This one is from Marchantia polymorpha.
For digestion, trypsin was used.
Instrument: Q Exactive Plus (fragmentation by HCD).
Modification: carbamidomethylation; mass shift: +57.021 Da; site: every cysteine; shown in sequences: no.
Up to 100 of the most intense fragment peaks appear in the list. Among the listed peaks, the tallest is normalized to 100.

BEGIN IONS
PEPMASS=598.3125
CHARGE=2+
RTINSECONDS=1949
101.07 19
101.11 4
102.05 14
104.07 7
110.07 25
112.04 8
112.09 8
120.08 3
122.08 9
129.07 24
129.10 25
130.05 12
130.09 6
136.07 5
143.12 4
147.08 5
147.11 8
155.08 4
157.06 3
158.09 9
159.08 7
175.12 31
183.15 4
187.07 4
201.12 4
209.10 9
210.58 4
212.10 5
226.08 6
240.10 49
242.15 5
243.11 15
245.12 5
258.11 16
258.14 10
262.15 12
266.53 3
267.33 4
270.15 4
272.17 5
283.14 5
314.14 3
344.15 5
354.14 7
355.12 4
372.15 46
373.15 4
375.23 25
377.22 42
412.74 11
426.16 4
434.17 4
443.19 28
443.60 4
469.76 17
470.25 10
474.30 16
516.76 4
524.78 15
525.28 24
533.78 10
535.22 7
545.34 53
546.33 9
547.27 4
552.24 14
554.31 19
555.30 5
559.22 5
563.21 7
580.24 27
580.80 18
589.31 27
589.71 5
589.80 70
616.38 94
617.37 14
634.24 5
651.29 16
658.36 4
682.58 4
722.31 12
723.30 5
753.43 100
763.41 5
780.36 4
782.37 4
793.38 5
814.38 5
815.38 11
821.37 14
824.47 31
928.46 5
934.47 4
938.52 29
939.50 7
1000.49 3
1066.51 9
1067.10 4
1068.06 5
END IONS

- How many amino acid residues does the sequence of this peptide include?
  11 residues.

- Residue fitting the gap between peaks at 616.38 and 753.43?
  Peak-to-peak difference 137.05; matches histidine (H), residue mass 137.06.

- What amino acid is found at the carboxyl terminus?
  Arginine (R)

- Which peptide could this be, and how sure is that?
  {"(+42.01)-SQNAHAAVLSR": "very high"}

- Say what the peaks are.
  {"y1": 175.12, "y2": 262.15, "y3": 375.23, "y4": 474.30, "y5": 545.34, "y6": 616.38, "y7": 753.43, "y7++": 377.22, "y8": 824.47, "y8++": 412.74, "y9": 938.52, "y9++": 469.76, "y10++": 533.78, "b1": 130.05, "b2": 258.11, "b3": 372.15, "b4": 443.19, "b5": 580.24, "b6": 651.29, "b7": 722.31, "b9": 934.47, "y1-NH3": 158.09, "y2-NH3": 245.12, "y10-H2O++": 524.78, "y10-NH3++": 525.28, "b2-H2O": 240.10, "b3-H2O": 354.14, "b3-NH3": 355.12, "b4-NH3": 426.16, "b5-NH3": 563.21, "a1": 102.05, "a3": 344.15, "p-H2O++": 589.31, "p-NH3++": 589.80, "internal LS": 201.12, "internal AH": 209.10, "internal AAV": 242.15, "internal QN": 243.11, "internal QNA": 314.14, "Imm-Q": 101.07, "Imm-H": 110.07, "Imm-R-NH3": 112.09}